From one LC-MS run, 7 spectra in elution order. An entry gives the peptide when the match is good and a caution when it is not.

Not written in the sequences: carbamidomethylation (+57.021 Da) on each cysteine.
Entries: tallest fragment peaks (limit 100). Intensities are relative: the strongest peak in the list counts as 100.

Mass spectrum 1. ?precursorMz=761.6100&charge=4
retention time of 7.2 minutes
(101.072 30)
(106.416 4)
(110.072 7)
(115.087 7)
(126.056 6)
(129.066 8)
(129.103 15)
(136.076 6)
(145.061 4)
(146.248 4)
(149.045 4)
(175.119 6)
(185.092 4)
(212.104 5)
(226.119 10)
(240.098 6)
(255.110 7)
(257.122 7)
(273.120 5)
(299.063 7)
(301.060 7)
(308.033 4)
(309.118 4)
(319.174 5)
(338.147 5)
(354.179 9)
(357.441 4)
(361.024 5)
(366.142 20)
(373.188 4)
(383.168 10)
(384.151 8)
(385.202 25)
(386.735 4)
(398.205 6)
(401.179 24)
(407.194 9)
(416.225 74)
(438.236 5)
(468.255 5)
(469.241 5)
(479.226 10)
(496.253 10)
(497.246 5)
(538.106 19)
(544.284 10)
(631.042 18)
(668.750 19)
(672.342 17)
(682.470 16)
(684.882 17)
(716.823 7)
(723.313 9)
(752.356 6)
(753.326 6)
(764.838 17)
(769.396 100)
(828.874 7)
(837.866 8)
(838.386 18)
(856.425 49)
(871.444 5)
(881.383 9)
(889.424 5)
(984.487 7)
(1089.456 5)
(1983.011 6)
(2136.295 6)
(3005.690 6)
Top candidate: GSQGAIPPPDKAQHN[Deamidated]DSEQTQSPQQPGSR (30%); else GSQGAIPPPDKAQHNDSEQTQSPQQPGSR selected as M+1 (20%); else GSQGAIPPPDKAQHNDSEQ[Deamidated]TQSPQQPGSR (20%); else GSQGAIPPPDKAQ[Deamidated]HNDSEQTQSPQQPGSR (20%)
Organism: Homo sapiens
Identified fragments (best match): 101.07 (immonium Q) | 110.07 (immonium H) | 129.07 (internal-GA) | 145.06 (b2) | 175.12 (y1) | 185.09 (internal-SP) | 226.12 (internal-PQ) | 255.11 (b3-H2O) | 257.12 (internal-QQ) | 273.12 (b3) | 319.17 (y3) | 354.18 (internal-PQQ) | 383.17 (b5-H2O) | 384.15 (b5-NH3) | 385.20 (y7 2+) | 401.18 (b5) | 407.19 (internal-PPPD) | 416.23 (y4) | 438.24 (internal-PPDK) | 496.25 (b6-H2O) | 544.28 (y5) | 672.34 (y6) | 769.40 (y7) | 856.43 (y8) | 984.49 (y9)

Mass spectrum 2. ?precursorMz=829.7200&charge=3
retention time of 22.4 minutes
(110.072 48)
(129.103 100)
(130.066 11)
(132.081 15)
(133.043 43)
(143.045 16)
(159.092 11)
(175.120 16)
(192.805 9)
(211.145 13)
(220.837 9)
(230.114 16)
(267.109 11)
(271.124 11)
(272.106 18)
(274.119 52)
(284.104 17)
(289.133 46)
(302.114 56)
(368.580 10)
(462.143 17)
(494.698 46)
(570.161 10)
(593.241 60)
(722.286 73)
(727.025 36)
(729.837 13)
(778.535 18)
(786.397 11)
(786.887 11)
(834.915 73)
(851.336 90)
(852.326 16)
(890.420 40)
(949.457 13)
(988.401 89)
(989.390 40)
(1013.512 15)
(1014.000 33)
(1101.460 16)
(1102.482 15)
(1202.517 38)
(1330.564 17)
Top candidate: DWCKTQPLKQTIHEEGCNSR (99%)
Modified residues: only the fixed ones | Elemental formula: C103H163N33O35S2 | Matched intensity: 71% | Organism: Homo sapiens
Identified fragments: 110.07 (immonium H) | 133.04 (immonium C(cam)) | 159.09 (immonium W) | 175.12 (y1) | 211.15 (internal-PL) | 230.11 (internal-TQ) | 267.11 (internal-HE) | 274.12 (a2) | 284.10 (b2-H2O) | 289.13 (internal-CK) | 302.11 (b2) | 462.14 (b3) | 494.70 (y8 2+) | 593.24 (y5) | 722.29 (y6) | 729.84 (y12 2+) | 786.40 (y13 2+) | 834.92 (y14 2+) | 851.34 (y7) | 890.42 (y15-NH3 2+) | 949.46 (y16 2+) | 988.40 (y8) | 1013.51 (y17 2+) | 1101.46 (y9) | 1202.52 (y10) | 1330.56 (y11)

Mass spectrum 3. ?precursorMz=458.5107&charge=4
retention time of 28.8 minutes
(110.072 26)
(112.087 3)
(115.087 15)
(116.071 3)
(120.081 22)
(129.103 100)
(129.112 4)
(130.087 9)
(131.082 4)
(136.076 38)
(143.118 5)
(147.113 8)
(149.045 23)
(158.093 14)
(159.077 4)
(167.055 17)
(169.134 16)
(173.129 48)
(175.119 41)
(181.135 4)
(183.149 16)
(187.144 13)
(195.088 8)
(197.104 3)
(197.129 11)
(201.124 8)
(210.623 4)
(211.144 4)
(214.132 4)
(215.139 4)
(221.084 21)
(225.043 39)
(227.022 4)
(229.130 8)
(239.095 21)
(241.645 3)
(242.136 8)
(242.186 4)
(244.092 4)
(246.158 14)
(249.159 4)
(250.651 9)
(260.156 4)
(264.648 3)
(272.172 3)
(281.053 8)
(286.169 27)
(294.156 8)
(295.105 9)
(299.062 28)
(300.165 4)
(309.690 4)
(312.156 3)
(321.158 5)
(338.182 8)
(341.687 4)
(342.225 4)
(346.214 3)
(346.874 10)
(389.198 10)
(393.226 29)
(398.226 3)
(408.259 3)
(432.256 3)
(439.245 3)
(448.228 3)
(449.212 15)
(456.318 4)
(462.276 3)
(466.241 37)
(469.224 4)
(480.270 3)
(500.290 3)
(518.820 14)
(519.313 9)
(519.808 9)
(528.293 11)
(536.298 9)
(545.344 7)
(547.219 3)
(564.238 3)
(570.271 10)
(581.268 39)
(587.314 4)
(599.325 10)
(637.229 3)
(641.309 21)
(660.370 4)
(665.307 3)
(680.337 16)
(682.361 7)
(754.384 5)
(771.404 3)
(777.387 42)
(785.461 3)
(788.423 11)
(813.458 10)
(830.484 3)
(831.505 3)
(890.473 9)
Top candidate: GRKDAATIKLPVDQYR (99%)
Modified residues: none | Elemental formula: C80H135N25O24 | Matched intensity: 35% | Organism: Homo sapiens
Identified fragments: 112.09 (immonium R-NH3) | 129.11 (immonium R) | 136.08 (immonium Y) | 158.09 (y1-NH3) | 175.12 (y1) | 197.10 (b2-NH3) | 214.13 (b2) | 229.13 (b4 2+) | 264.65 (b5 2+) | 300.17 (b6 2+) | 312.16 (internal-PVD) | 321.16 (y2-NH3) | 338.18 (y2) | 341.69 (b7-H2O 2+) | 342.23 (b3) | 389.20 (y6 2+) | 398.23 (b8-H2O 2+) | 439.25 (b4-H2O) | 448.23 (y3-H2O) | 449.21 (y3-NH3) | 456.32 (internal-TIKL) | 462.28 (b9-H2O 2+) | 466.24 (y3) | 518.82 (b10-H2O 2+) | 519.31 (b10-NH3 2+) | 528.29 (b5) | 564.24 (y4-NH3) | 581.27 (y4) | 599.33 (b6) | 680.34 (y5) | 682.36 (b7-H2O) | 777.39 (y6) | 785.46 (a8) | 813.46 (b8) | 890.47 (y7)

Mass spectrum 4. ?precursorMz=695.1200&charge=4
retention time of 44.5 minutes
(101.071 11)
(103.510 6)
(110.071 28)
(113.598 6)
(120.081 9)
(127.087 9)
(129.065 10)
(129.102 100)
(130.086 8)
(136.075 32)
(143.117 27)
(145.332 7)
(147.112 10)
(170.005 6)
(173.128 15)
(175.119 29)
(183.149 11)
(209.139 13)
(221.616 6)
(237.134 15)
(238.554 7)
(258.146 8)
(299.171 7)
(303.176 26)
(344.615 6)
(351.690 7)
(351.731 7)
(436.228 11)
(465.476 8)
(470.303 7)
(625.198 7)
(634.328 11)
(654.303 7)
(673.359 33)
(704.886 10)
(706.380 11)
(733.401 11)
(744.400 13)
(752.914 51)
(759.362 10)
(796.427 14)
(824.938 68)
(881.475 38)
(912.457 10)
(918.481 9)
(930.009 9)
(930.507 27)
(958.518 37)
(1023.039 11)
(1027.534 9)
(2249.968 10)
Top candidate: TPHVQAVQ[Deamidated]GPLGSPPKRGPLPTEEQR (65%); else TPHVQAVQGPLGSPPKRGPLPTEEQR selected as M+1 (25%)
Either deamidation, or the instrument picked a heavier isotope.
Organism: Homo sapiens
Identified fragments (best match): 101.07 (immonium Q) | 110.07 (immonium H) | 175.12 (y1) | 209.14 (internal-HV-CO) | 237.13 (internal-HV) | 258.15 (internal-LGS) | 299.17 (internal-VQA) | 303.18 (y2) | 436.23 (internal-HVQA) | 634.33 (b6) | 733.40 (b7) | 744.40 (y13-NH3 2+) | 752.91 (y13 2+) | 759.36 (y6) | 796.43 (y14 2+) | 824.94 (y15 2+) | 881.48 (y16 2+) | 930.01 (y17 2+) | 958.52 (y18 2+) | 1023.04 (y19 2+)

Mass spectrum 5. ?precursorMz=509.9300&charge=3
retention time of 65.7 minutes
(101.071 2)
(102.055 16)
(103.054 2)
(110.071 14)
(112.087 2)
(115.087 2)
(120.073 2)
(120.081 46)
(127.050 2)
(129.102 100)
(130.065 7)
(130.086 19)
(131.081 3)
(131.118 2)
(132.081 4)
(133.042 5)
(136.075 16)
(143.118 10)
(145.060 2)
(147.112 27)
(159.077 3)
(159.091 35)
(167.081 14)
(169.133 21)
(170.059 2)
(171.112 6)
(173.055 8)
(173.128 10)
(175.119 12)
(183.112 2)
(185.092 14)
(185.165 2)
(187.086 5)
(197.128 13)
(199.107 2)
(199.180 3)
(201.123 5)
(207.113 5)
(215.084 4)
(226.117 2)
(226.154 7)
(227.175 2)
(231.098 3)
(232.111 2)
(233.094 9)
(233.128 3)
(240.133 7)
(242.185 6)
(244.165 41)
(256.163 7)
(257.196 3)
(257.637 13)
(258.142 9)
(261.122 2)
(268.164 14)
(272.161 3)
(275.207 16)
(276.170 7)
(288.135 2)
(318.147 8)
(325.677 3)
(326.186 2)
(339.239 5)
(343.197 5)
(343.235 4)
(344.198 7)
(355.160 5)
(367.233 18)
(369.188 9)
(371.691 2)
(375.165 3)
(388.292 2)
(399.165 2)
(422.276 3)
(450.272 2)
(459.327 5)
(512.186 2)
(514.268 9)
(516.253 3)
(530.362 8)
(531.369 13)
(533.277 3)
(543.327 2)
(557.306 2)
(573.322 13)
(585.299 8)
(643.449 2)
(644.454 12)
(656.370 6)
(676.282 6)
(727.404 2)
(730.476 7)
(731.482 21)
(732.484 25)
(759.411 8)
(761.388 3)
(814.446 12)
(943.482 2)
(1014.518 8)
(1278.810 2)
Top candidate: PVAVM[Oxidation]AESAFSFKK (90%)
Modified residues: oxidation on M5 | Elemental formula: C70H110N16O20S | Matched intensity: 41% | Organism: Homo sapiens
Identified fragments: 102.06 (immonium E) | 120.08 (immonium F) | 129.10 (y1-H2O) | 130.09 (y1-NH3) | 147.11 (y1) | 169.13 (a2) | 197.13 (b2) | 257.20 (y2-H2O) | 268.16 (b3) | 275.21 (y2) | 318.15 (internal-AVM[Oxidation]) | 339.24 (a4) | 367.23 (b4) | 422.28 (y3) | 450.27 (b5-CH4SO) | 514.27 (b5) | 557.31 (a6) | 585.30 (b6) | 656.37 (y5) | 727.40 (y6) | 814.45 (y7) | 943.48 (y8) | 1014.52 (y9)

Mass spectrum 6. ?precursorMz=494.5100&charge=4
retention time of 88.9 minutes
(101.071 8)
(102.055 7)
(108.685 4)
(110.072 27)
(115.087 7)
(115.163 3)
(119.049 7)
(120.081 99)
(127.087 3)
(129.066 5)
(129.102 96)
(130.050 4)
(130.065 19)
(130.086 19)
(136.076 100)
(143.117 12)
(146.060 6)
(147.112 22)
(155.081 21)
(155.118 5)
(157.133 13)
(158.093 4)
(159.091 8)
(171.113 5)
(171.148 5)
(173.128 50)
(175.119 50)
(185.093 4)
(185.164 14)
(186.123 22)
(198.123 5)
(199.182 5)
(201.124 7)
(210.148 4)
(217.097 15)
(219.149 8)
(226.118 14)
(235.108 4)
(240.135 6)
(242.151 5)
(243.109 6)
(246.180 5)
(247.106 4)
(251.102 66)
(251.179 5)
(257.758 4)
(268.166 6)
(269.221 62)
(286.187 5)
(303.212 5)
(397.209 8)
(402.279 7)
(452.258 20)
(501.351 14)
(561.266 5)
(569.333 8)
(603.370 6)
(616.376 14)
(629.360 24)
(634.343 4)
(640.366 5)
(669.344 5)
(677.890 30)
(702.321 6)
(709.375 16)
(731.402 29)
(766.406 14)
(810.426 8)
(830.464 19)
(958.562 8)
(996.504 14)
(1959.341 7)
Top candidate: DYQN[Deamidated]VPGIEKVDDVVKR (60%); else DYQ[Deamidated]NVPGIEKVDDVVKR (35%)
The peaks do not settle the modification site.
Organism: Homo sapiens
Identified fragments (best match): 101.07 (immonium Q) | 102.06 (immonium E) | 136.08 (immonium Y) | 158.09 (y1-NH3) | 175.12 (y1) | 251.10 (a2) | 251.18 (y4 2+) | 268.17 (internal-PGI) | 286.19 (y2-NH3) | 303.21 (y2) | 397.21 (internal-PGIE) | 402.28 (y3) | 452.26 (y12 3+) | 501.35 (y4) | 616.38 (y5) | 629.36 (y11 2+) | 677.89 (y12 2+) | 731.40 (y6) | 830.46 (y7) | 958.56 (y8)

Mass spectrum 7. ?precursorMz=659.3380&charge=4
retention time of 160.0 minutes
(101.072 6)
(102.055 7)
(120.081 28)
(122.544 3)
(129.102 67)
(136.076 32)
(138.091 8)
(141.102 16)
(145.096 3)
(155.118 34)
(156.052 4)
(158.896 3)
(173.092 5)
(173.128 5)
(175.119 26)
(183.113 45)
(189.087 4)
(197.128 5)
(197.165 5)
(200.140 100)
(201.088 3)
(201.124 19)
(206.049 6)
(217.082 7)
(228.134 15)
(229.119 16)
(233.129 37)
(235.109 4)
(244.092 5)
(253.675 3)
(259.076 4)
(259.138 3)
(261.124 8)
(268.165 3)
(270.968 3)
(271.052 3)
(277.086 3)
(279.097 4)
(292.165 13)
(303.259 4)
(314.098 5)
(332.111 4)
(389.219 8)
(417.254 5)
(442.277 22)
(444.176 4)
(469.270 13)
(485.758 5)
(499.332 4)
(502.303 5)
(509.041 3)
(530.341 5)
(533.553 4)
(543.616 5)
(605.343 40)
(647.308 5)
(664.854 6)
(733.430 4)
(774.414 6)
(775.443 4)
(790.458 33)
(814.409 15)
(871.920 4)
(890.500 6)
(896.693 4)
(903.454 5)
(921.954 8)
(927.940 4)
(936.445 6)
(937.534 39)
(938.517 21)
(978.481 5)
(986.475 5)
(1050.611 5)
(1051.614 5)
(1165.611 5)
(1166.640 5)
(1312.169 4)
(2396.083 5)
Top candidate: NLPYKITAEEM[Oxidation]YDIFGKYGPIR (90%)
Modified residues: oxidation on M11 | Elemental formula: C122H184N28O35S | Matched intensity: 56% | Organism: Homo sapiens
Identified fragments: 102.06 (immonium E) | 120.08 (immonium F) | 136.08 (immonium Y) | 145.10 (internal-TA-CO) | 173.09 (internal-TA) | 175.12 (y1) | 200.14 (a2) | 201.09 (internal-AE) | 201.12 (internal-DI-CO) | 228.13 (b2) | 229.12 (internal-DI) | 233.13 (internal-PY-CO) | 259.08 (internal-EM[Oxidation]-H2O) | 261.12 (internal-PY) | 268.17 (internal-GPI) | 277.09 (internal-EM[Oxidation]) | 279.10 (internal-YD) | 292.17 (internal-YK) | 389.22 (y10 3+) | 442.28 (y4) | 469.27 (y8 2+) | 502.30 (internal-LPYK) | 605.34 (y5) | 664.85 (y11 2+) | 733.43 (y6) | 790.46 (y7) | 937.53 (y8) | 1050.61 (y9) | 1051.61 (y9 isotope)

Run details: Species sampled: Homo sapiens. The sample: material: primary fibroblasts; treatment: untreated control; extract: nuclear protein fraction; method: LC-MS/MS Q Exactive, data-dependent, label-free. The peptides come from proteins digested with trypsin. Fragmentation by HCD.